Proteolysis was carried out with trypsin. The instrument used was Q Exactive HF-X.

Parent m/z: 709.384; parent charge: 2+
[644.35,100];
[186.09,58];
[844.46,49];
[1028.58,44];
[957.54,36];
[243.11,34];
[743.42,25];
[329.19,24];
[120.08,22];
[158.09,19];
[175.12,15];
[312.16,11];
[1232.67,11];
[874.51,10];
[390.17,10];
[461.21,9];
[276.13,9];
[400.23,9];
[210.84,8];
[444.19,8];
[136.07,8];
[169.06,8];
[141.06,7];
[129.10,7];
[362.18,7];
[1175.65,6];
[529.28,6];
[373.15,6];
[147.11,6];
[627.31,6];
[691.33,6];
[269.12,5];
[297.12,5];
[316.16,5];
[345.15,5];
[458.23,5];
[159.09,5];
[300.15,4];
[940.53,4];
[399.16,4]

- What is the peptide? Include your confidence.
  * NAGFALTVPFAPGR (99%)

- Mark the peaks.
  120.08 imm(F), 158.09 a2, 169.06 b2-NH3, 175.12 y1, 186.09 b2, 243.11 b3, 276.13 AGF internal, 312.16 y3-NH3, 316.16 PFA internal, 329.19 y3, 362.18 a4, 373.15 b4-NH3, 390.17 b4, 400.23 y4, 444.19 b5-NH3, 461.21 b5, 627.31 y6-NH3, 644.35 y6, 743.42 y7, 844.46 y8, 957.54 y9, 1028.58 y10, 1175.65 y11, 1232.67 y12